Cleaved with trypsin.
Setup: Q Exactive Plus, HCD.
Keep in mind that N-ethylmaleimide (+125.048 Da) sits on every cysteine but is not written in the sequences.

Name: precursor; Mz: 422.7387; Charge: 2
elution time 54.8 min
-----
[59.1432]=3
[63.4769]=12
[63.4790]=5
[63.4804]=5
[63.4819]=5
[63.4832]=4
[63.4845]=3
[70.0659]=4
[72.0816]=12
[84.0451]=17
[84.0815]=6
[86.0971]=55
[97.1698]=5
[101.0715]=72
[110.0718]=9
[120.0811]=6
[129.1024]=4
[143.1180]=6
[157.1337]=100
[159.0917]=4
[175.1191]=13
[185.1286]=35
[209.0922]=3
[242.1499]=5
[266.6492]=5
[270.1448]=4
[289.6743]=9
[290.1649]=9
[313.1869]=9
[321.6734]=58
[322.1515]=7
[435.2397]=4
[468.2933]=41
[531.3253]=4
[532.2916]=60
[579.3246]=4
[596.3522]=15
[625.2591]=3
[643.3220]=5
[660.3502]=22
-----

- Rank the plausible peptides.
  1. AIQPLM(ox)R	very strong

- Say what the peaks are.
  70.0659 imm(P)
84.0451 imm(Q-NH3)
86.0971 imm(L/I)
101.0715 imm(Q)
157.1337 a2
175.1191 y1
185.1286 b2
242.1499 internal IQ
266.6492 y4^2
313.1869 b3
322.1515 y2
435.2397 y3
468.2933 y4-CH4SO
532.2916 y4
596.3522 y5-CH4SO
643.3220 y5-NH3
660.3502 y5

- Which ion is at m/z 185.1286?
  The ion b2 accounts for m/z 185.1286: the first 2 residues (AI), charge 1+.

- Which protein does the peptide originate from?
  Cullin-associated NEDD8-dissociated protein 1 (Cand1, Q9VKY2), residues 434 to 440.

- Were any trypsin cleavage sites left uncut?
  No, none.